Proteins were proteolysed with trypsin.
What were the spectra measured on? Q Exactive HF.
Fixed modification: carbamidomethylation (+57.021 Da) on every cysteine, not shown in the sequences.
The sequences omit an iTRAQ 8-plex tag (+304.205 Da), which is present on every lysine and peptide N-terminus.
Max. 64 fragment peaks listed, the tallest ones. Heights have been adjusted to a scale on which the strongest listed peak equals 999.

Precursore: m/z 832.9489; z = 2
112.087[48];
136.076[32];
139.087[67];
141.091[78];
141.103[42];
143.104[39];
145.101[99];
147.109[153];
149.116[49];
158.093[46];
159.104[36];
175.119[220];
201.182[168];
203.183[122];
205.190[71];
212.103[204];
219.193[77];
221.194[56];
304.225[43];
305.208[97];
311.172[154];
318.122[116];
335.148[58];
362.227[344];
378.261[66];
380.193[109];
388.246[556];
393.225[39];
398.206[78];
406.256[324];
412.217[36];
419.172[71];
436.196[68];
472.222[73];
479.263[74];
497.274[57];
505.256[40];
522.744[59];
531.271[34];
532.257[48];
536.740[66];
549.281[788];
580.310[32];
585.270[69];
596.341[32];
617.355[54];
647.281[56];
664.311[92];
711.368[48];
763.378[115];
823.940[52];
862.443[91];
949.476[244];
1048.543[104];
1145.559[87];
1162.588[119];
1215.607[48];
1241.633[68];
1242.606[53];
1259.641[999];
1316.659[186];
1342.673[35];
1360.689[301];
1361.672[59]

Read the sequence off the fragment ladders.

The precursor appears at m/z 832.9489 with charge 2+; its neutral mass is 1663.883 Da.

Here is the y series, read from the C-terminus and starting from water plus a proton (19.018):
y1 175.119: +156.101 = R
y2 335.148: +160.029 = C(+57.02)
y3 436.196: +101.048 = T
y4 549.281: +113.085 = L/I
y5 664.311: +115.030 = D
y6 763.378: +99.067 = V
y7 862.443: +99.065 = V
y8 949.476: +87.033 = S
y9 1048.543: +99.067 = V
y10 1162.588: +114.045 = N
y11 1259.641: +97.053 = P
Gap between the last y ion and the whole peptide (MH+): 405.25 = T with the terminal +304.21

b series | from N-terminus | start H+ (1.007):
b1 406.256: +405.249 = T with the terminal +304.21
b3 617.355: +211.099 = a gap that may be N + P (this step gives no order)

Assigned peptide TPNVSVVDLTCR, theoretical mass 1663.887 Da. The ladders do not distinguish L from I.

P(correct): 0.99
Fragment matches: {"imm. R-NH3": 112.09, "y1-NH3": 158.09, "y1": 175.12, "internal PN": 212.10, "internal PNV": 311.17, "y2-NH3": 318.12, "y2": 335.15, "a1": 378.26, "b1": 406.26, "y3-NH3": 419.17, "y3": 436.20, "internal PNVSV": 497.27, "y4-H2O": 531.27, "y4-NH3": 532.26, "y4": 549.28, "internal PNVSVV": 596.34, "b3": 617.36, "y5-NH3": 647.28, "y5": 664.31, "y6": 763.38, "parent-H2O++": 823.94, "y7": 862.44, "y8": 949.48, "y9": 1048.54, "y10-NH3": 1145.56, "y10": 1162.59, "y11-H2O": 1241.63, "y11-NH3": 1242.61, "y11": 1259.64}